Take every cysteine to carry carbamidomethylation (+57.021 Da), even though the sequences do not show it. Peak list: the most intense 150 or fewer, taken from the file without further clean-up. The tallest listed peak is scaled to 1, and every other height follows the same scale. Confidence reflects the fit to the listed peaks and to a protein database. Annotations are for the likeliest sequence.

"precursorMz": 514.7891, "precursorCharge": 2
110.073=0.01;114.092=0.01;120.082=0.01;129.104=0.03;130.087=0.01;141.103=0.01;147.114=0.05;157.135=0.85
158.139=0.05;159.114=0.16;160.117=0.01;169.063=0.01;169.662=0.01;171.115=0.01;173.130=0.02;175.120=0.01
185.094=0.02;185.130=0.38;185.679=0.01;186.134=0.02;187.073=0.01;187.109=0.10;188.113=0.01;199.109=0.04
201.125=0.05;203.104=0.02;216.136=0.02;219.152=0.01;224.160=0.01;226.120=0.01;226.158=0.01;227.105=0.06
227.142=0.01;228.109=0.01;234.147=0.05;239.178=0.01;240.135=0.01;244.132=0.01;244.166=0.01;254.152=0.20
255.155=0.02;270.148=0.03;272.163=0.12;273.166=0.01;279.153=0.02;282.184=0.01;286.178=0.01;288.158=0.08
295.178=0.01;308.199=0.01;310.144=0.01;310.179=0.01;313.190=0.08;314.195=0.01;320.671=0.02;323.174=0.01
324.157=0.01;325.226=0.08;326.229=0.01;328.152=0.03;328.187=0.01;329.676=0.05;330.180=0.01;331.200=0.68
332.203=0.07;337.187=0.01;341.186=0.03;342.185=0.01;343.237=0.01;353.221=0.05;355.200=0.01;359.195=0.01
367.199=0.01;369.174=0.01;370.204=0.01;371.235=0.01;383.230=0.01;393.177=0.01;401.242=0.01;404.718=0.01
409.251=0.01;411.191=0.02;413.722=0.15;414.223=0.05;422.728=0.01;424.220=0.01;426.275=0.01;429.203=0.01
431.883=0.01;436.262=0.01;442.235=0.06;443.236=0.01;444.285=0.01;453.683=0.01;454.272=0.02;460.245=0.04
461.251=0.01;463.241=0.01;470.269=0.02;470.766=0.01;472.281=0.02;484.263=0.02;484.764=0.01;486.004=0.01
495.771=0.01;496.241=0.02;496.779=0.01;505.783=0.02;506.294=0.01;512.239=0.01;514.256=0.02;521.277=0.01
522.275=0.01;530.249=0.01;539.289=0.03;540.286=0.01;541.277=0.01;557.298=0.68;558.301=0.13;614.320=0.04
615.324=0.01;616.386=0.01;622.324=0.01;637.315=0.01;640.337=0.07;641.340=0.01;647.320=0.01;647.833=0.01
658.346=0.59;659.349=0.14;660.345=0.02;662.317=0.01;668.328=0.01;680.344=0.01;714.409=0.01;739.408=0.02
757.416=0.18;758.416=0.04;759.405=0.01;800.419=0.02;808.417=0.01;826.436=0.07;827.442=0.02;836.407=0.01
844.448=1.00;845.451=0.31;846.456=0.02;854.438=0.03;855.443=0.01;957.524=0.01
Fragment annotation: 844.448 y8, 157.135 a2, 331.200 y3, 557.298 y5, 658.346 y6, 185.130 b2, 845.451 y8 iso1, 254.152 b3-H2O, 757.416 y7, 159.114 internal SV-CO, 413.722 y8-H2O++, 659.349 y6 iso1, 558.301 y5 iso1, 272.163 b3, 187.109 internal SV, 288.158 internal SVT, 313.190 y3-H2O, 640.337 y6-H2O, 332.203 y3 iso1, 826.436 y8-H2O, 227.105 internal PE, 442.235 y4-H2O, 234.147 y2, 414.223 y8-H2O++ iso1, 353.221 b4-H2O, 147.114 y1, 201.125 internal LS, 158.139 a2 iso1, 329.676 y6++, 758.416 y7 iso1, 199.109 internal TP, 460.245 y4, 129.104 y1-H2O, 328.152 internal TPE, 270.148 y5-H2O++, 539.289 y5-H2O, 279.153 y5++, 186.134 b2 iso1, 470.269 y9-H2O++, 739.408 y7-H2O, 454.272 b5-H2O, 505.783 prec-H2O++, 472.281 b5, 827.442 y8-H2O iso1, 185.094 internal PS, 846.456 y8 iso2, 216.136 y2-H2O, 411.191 internal PEPS, 173.130 internal LS-CO, 255.155 b3-H2O iso1, 320.671 y6-H2O++, 130.087 y1-NH3, 343.237 a4, 171.115 internal TP-CO, 324.157 internal PEP, 641.340 y6-H2O iso1, 370.204 y7-H2O++, 443.236 y4-H2O iso1, 330.180 y6++ iso1, 273.166 b3 iso1, 422.728 y8++, 314.195 y3-H2O iso1, 444.285 a5, 310.144 internal TPE-H2O, 401.242 internal LSVT, 461.251 y4 iso1, 228.109 internal PE iso1, 371.235 b4, 188.113 internal SV iso1, 160.117 internal SV-CO iso1, 244.166 a3
Potential peptides:
  ALSVTPEPSK | 0.99
Theoretical neutral mass: 1027.5550 Da | Bond coverage: 8 of 9 | Organism: Homo sapiens | Measured neutral mass: 1027.564 Da | Stretches of unproven order: A1-L2

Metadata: Sampled organism(s): Homo sapiens. Fragmentation mode: HCD.